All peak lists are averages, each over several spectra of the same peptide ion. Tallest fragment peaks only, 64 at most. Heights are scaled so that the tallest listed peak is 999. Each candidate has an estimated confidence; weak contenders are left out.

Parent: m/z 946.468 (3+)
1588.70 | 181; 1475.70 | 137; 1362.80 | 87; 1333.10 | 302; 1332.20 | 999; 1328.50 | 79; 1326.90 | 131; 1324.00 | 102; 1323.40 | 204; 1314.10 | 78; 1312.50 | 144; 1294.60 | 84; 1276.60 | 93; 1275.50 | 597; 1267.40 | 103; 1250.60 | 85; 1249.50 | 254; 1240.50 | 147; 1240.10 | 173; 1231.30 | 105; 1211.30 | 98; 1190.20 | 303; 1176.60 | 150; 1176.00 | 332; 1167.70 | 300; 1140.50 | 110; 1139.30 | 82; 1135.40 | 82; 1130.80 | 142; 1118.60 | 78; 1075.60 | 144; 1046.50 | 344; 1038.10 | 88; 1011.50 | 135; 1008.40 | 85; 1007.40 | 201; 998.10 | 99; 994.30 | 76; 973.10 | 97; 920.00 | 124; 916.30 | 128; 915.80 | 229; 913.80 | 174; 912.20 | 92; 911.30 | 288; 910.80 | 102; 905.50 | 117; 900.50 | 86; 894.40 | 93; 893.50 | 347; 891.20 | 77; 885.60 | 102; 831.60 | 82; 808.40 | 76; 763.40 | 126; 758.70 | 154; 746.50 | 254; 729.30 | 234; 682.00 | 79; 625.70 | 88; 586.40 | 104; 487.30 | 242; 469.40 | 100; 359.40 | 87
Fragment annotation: y3+ (359.40); y4+ (487.30); y5+ (586.40); y6+ (746.50); y7+ (893.50); y8+ (1007.40); y9+ (1135.40); y10+ (1249.50); y11+ (1362.80); y11++ (682.00); y12++ (763.40); y15++ (913.80); b11+ (1011.50); b12+ (1140.50); b14+ (1312.50); b15+ (1475.70); b16+ (1588.70); b18++ (915.80); b19++ (973.10); b20++ (1046.50); b23++ (1240.10); b24++ (1275.50); b25++ (1332.20); y17-H2O++ (998.10); b9-NH3+ (808.40); b11-NH3+ (994.30); b14-H2O+ (1294.60); y6-NH3+ or b15-H2O++ (729.30); b22++ or y21++ (1176.00); y8+ iso1 (1008.40); y10+ iso1 (1250.60)
Best candidate: EGVNSPGALSVEATYINQNFC(+57.02)VQALR
Estimated confidence: 99%
Explained intensity: 59%
Bond coverage: 14 of 25
Protein match: Eukaryotic translation initiation factor 3 subunit D (moe1, O94236)
Protein positions: 321-346
Organism: Schizosaccharomyces pombe

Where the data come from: The sample comes from Schizosaccharomyces pombe. Fragment ions were generated by CID. Expect fragment mass errors of up to 0.5 m/z.